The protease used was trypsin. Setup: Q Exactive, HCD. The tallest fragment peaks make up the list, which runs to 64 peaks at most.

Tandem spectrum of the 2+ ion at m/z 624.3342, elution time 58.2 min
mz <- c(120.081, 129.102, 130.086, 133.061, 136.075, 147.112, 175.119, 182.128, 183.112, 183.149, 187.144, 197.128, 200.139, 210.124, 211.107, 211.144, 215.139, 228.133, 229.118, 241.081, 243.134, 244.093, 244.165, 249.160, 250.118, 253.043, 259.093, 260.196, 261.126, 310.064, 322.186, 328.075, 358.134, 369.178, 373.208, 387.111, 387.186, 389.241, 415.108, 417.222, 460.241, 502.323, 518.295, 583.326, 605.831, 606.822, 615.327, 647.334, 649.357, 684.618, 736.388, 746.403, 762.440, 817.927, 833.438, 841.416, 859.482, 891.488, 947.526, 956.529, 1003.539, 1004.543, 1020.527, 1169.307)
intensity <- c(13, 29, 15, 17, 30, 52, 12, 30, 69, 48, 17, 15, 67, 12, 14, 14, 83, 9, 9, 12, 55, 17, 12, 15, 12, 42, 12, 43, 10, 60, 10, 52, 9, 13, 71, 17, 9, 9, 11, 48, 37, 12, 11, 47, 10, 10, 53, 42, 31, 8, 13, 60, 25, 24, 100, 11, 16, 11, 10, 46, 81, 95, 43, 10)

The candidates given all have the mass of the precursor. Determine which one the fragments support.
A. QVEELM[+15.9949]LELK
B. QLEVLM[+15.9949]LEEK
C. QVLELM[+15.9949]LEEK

A, peptide QVEELM[+15.9949]LELK.

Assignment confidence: 0.99
What each peak is:
y1-H2O 129.102
y1-NH3 130.086
y1 147.112
a2 200.139
b2-H2O 210.124
b2-NH3 211.107
b2 228.133
y2 260.196
y6-NH3^2 373.208
y3 389.241
y4 502.323
parent-H2O^2 615.327
y5 649.357
y6 762.440
b7-H2O 841.416
y7 891.488
y8-CH4SO 956.529
y8 1020.527